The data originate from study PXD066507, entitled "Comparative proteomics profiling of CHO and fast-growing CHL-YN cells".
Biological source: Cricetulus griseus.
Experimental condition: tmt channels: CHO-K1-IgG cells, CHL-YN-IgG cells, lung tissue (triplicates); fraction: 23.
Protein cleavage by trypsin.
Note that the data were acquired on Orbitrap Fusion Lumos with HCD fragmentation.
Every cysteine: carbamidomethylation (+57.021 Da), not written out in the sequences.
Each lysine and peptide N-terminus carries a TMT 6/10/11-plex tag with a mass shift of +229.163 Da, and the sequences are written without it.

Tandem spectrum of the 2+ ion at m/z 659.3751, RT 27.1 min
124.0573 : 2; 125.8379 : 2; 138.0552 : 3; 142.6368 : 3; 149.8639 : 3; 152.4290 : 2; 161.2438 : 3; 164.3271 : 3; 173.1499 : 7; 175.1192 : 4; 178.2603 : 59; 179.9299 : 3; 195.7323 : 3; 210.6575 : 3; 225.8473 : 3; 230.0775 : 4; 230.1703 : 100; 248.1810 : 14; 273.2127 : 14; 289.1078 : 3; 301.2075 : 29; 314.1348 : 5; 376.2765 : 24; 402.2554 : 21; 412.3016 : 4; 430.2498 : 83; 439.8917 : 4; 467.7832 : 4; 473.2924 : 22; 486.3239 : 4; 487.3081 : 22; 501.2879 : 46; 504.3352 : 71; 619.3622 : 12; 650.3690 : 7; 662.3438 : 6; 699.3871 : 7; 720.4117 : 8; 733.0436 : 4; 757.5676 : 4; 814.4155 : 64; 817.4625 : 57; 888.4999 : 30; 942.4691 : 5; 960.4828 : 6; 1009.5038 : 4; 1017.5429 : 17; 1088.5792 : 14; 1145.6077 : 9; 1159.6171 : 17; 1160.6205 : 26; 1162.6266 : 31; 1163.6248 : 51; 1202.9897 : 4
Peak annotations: whole tag (230.1703); b2 (430.2498); y2 (504.3352); b6 (814.4155); y5 (817.4625); b3 (501.2879); y6 (888.4999); b1 (301.2075); y1 (376.2765); y2-NH3 (487.3081); a3 (473.2924); a2 (402.2554); y7 (1017.5429); a1 (273.2127); y3 (619.3622); y4 (720.4117); precursor-H2O 2+ (650.3690); b5 (699.3871); b7 (942.4691); int PTD (314.1348); y2-H2O (486.3239)
Putative IDs:
1. AEAPTDQK	near certain, 99%
Modifications: only the fixed ones
Calculated monoisotopic mass: 1316.7342 Da
Precursor mass error: +1.1 ppm
Bonds covered: 7 of 7
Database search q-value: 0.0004
Neutral mass: 1316.736 Da